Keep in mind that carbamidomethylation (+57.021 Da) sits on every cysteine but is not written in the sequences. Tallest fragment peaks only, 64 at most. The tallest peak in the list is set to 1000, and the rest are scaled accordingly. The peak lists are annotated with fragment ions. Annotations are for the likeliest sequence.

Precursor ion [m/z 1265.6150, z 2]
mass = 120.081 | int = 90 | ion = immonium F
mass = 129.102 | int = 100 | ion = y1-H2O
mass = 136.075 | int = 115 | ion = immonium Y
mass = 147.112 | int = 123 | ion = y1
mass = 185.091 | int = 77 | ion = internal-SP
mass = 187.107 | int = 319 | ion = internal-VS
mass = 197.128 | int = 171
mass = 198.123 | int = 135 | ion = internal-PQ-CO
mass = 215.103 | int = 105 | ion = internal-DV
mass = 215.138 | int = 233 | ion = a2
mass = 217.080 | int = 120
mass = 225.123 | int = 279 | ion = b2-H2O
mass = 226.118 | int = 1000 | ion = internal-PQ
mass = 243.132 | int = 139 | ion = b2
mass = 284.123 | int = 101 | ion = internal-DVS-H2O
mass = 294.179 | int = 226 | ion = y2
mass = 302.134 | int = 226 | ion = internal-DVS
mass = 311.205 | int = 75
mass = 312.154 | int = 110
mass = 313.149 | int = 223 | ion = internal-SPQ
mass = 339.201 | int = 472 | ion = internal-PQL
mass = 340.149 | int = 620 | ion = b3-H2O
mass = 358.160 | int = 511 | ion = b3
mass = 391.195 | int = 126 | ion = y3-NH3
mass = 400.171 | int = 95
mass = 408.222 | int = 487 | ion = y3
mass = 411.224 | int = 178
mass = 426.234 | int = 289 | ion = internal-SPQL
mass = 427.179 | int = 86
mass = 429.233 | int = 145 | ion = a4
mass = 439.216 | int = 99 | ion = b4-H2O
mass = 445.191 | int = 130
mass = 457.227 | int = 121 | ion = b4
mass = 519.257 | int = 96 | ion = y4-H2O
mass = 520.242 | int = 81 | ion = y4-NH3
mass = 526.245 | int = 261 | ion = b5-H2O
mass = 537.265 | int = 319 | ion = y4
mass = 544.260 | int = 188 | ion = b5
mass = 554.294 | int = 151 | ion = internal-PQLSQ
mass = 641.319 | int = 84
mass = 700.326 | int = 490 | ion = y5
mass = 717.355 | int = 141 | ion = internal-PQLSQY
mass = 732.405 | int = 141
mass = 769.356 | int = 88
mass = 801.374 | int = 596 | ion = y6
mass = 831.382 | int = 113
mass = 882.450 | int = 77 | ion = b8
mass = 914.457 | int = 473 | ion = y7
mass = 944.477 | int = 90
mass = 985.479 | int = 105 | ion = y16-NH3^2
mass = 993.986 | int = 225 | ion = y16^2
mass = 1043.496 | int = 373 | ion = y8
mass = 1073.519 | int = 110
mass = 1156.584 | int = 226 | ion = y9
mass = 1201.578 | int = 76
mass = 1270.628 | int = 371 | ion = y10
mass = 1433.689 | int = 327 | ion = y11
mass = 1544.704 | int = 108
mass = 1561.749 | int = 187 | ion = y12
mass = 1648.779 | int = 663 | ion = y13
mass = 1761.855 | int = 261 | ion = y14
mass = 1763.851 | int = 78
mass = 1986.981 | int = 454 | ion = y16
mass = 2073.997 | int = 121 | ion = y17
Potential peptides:
#1 ELDVSPQLSQYNLELTYENFK (near certain)
PTMs: none | Theoretical neutral mass: 2529.2275 Da | Explained intensity: 87% | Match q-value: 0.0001 | Protein match: tRNA (guanine(37)-N(1))-methyltransferase (Trmt5, Q9D0C4) | Taxon: Mus musculus | Precursor neutral mass: 2529.215 Da | Order not shown by the fragments: E1-L2, P6-Q7

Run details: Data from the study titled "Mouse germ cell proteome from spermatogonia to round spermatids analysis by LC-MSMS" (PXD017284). The sample analysed here came from Mus musculus. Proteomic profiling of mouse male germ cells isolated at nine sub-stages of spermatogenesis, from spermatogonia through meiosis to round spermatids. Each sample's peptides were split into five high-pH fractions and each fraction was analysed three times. Recorded for this sample: material: male germ cells; fraction: fraction 2. The protease here was trypsin. For these measurements the instrument was Q Exactive HF and fragmentation was done by HCD.